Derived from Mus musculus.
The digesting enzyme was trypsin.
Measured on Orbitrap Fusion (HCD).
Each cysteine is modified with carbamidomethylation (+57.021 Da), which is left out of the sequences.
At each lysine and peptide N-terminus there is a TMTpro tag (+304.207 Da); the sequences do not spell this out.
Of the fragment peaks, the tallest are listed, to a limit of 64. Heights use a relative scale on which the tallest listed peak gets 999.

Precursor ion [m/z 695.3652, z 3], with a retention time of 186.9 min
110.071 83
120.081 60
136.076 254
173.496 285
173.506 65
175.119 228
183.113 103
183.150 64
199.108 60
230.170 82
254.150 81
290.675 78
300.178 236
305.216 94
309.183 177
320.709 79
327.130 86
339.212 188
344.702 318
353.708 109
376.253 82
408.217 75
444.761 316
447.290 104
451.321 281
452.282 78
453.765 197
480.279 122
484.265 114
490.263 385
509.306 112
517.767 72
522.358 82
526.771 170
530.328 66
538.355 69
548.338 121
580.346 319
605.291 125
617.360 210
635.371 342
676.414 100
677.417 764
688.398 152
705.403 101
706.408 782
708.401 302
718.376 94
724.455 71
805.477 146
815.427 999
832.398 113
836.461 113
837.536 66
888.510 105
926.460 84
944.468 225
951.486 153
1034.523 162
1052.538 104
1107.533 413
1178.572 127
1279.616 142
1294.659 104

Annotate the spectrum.
y1 +R 175.119; y4 +SLD 490.263; y5 +D 605.291; y6 +L 718.376; y7 +P 815.427; y7++ 408.217; y8 +E 944.468; y9 +Y 1107.533; y10 +A 1178.572; y11 +T 1279.616; b1 +A 376.253; b2 +A 447.290; b3 +T 548.338; b4 +S 635.371; b5 +A 706.408; b6 +V 805.477; y8-H2O 926.460; b3-H2O 530.328; b4-H2O 617.360; b5-H2O 688.398; b7-H2O 888.510; Imm-Y 136.076; tag ion 305.216

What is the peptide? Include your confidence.
AATSAVTAYEPLDSLDR (99%)
Likely also present: FGAQQDTIEIPEK/3 at m/z 695.39, with y1 451.321; b2 509.306; b3 580.346; y3 677.417; b4 708.401; b5 836.461; b6 951.486; b7 1052.538; b9 1294.659